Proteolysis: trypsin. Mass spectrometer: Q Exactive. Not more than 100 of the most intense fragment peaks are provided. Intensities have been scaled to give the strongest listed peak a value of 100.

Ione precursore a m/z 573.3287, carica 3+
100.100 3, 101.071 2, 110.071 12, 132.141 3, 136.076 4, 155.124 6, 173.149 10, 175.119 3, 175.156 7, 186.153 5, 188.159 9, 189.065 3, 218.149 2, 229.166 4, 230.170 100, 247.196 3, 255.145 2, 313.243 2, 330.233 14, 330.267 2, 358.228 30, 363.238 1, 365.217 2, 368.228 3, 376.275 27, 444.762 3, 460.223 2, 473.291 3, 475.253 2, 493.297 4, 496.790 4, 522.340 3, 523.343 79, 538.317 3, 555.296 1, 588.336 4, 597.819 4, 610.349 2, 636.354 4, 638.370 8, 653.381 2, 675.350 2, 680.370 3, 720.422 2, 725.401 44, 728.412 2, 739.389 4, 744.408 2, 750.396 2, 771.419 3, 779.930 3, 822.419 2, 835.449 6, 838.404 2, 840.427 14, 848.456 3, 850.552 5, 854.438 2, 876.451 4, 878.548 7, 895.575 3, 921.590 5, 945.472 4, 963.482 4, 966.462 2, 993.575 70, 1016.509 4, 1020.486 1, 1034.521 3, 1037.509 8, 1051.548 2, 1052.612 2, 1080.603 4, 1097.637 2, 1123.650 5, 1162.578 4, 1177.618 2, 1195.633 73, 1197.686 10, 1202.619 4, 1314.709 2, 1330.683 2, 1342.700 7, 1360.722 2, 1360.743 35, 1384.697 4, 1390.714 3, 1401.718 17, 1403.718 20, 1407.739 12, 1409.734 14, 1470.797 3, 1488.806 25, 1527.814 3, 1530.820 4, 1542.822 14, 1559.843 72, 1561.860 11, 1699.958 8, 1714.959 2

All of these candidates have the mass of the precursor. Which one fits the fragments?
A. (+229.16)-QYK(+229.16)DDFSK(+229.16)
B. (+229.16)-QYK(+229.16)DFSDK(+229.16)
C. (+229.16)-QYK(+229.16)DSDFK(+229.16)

Choose C, (+229.16)-QYK(+229.16)DSDFK(+229.16).

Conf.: 0.99
Peak annotations:
- 101.071: Q immonium
- 136.076: Y immonium
- 230.170: intact tag
- 330.233: a1
- 358.228: b1
- 376.275: y1
- 473.291: internal K(+229.16)D
- 493.297: a2
- 523.343: y2
- 636.354: internal YK(+229.16)D
- 638.370: y3
- 675.350: internal K(+229.16)DSD
- 725.401: y4
- 822.419: y5-H2O
- 840.427: y5
- 850.552: a3
- 878.548: b3
- 993.575: b4
- 1052.612: a5
- 1080.603: b5
- 1177.618: b6-H2O
- 1195.633: b6
- 1197.686: y6
- 1314.709: a7
- 1342.700: b7
- 1360.743: y7